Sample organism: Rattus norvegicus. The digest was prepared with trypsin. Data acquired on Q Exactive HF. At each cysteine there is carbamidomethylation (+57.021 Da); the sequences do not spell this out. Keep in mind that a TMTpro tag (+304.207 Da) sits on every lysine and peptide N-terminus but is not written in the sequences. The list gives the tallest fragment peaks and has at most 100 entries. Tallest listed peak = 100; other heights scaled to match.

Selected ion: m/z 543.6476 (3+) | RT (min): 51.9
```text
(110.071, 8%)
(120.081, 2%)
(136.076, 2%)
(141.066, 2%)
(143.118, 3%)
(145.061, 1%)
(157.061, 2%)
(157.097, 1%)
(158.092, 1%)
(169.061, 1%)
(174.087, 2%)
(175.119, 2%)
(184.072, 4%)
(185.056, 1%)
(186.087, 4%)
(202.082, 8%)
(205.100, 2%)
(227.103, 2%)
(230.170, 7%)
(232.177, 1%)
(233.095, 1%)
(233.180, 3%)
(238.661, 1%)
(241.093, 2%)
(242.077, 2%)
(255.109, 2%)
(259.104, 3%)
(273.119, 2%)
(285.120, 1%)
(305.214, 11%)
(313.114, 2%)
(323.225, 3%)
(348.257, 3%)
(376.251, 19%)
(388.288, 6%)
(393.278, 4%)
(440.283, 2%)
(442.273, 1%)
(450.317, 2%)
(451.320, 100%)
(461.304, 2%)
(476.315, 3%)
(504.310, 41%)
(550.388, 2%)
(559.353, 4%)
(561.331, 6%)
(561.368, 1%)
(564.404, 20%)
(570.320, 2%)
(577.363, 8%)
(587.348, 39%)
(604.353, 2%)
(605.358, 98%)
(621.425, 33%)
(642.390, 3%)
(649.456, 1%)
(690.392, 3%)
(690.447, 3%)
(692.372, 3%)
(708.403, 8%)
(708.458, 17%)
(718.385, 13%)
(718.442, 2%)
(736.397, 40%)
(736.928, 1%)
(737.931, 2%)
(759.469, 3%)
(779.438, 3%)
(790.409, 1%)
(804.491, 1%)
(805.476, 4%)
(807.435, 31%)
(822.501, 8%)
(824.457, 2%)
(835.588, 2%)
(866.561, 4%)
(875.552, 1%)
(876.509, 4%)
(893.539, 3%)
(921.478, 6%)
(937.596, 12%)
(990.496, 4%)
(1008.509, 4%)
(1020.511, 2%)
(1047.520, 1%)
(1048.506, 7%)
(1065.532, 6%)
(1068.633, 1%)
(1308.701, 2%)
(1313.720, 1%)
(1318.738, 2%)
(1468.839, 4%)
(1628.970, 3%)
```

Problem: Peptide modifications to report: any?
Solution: No, nothing to report.

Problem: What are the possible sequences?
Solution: AQTMANSGIK [99%]

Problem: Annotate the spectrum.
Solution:
- 451.32: y1+
- 564.40: y2+
- 621.43: y3+
- 708.46: y4+
- 822.50: y5+
- 893.54: y6+
- 376.25: b1+
- 504.31: b2+
- 605.36: b3+
- 736.40: b4+
- 807.44: b5+
- 921.48: b6+
- 1008.51: b7+
- 1065.53: b8+
- 690.45: y4-H2O+
- 804.49: y5-H2O+
- 805.48: y5-NH3+
- 876.51: y6-NH3+
- 587.35: b3-H2O+
- 718.39: b4-H2O+
- 790.41: b5-NH3+
- 990.50: b7-H2O+
- 1047.52: b8-H2O+
- 1048.51: b8-NH3+
- 348.26: a1+
- 476.32: a2+
- 577.36: a3+
- 708.40: a4+
- 779.44: a5+
- 145.06: int SG
- 158.09: int AN-CO
- 174.09: int NS-CO
- 184.07: int NS-H2O
- 186.09: int AN
- 202.08: int NS
- 205.10: int TM-CO
- 233.10: int TM
- 241.09: int NSG-H2O
- 255.11: int ANS-H2O
- 259.10: int NSG
- 273.12: int ANS
- 305.21: whole tag

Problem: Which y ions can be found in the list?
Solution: y1, y2, y3, y4, y5 and y6.

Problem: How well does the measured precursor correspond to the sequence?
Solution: Error in ppm: -0.2 (calculated m/z 543.6477).

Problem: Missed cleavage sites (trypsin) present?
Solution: None.